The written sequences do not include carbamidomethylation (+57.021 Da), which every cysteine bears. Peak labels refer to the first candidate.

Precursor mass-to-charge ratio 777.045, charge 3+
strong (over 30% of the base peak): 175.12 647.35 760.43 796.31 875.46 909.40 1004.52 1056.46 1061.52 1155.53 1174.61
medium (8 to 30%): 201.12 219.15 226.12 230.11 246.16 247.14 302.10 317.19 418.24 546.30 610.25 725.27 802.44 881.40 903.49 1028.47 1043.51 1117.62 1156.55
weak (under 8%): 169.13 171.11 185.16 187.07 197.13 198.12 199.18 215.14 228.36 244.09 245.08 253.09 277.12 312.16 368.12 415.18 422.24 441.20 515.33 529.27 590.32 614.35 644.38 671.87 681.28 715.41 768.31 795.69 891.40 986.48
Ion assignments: y1 +R = 175.12, y2 +A = 246.16, y3 +A = 317.19, y4 +T = 418.24, y5 +Q = 546.30, y6 +T = 647.35, y7 +L = 760.43, y8 +D = 875.46, y10 +GE = 1061.52, y11 +L = 1174.61, b5 = 610.25, b6 +D = 725.27, b7 +A = 796.31, b8 +I = 909.40, b9 +F = 1056.46, b10 +V = 1155.53, y5-NH3 = 529.27, y10-H2O = 1043.51, a2 = 201.12, a7 = 768.31, a8 = 881.40, a9 = 1028.47, int LG = 171.11, int DA = 187.07, int LT-H2O = 197.13, int LT = 215.14, int FV-CO = 219.15, int TQ = 230.11, int ED = 245.08, int FV = 247.14, int DH = 253.09, int GED = 302.10, int DHD = 368.12, int LGED = 415.18
Peptide call: DIEDHDAIFVLGEDLTQTAAR
ID confidence: very high
PTMs: none
Molecular formula: C100H157N27O37
Theoretical neutral mass: 2328.1234 Da
Bond coverage: 15 of 20
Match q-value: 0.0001
Observed mass: 2328.113 Da

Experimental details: The digest was prepared with trypsin. The peptide ions were fragmented by HCD; the mass spectrometer was Q Exactive.